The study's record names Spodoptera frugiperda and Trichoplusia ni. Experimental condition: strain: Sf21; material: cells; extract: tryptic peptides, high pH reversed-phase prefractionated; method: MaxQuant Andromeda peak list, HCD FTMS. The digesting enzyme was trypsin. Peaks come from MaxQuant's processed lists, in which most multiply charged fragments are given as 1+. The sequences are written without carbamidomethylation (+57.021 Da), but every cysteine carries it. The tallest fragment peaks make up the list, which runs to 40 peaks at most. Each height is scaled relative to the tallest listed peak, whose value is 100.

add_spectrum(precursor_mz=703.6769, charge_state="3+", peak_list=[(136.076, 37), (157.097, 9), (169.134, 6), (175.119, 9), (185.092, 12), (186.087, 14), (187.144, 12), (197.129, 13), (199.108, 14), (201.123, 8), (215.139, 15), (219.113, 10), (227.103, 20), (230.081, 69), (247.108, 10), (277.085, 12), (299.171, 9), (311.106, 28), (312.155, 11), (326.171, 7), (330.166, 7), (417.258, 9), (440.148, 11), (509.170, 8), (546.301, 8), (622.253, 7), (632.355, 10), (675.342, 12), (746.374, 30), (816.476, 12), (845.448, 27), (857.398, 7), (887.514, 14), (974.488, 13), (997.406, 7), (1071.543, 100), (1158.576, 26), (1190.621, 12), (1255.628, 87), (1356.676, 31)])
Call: YM(ox)ESIITPSPEVAEENRK (confident, 99%)
Mods: oxidation on M2
Explained intensity: 77%
Neutral mass: 2108.009 Da
Stretches of unproven order: Y1-M2, S4-I6, N16-K18
Interpreted peaks: 1071.54 y9, 1255.63 y11, 136.08 Y immonium, 1356.68 y12, 746.37 y6, 311.11 b2, 845.45 y7, 1158.58 y10, 227.10 internal-PE, 215.14 internal-IT, 199.11 internal-TP, 974.49 y8, 197.13 internal-IT-18, 185.09 internal-PS, 277.09 internal-M(ox)E, 187.14 internal-IT-28, 675.34 y5, 440.15 b3, 312.16 internal-ESI-18, 247.11 b2-64, 157.10 internal-PS-28, 417.26 y3, 201.12 internal-SI, 509.17 b4-18, 546.30 y4, 330.17 internal-ESI, 326.17 internal-PEV, 622.25 b5-18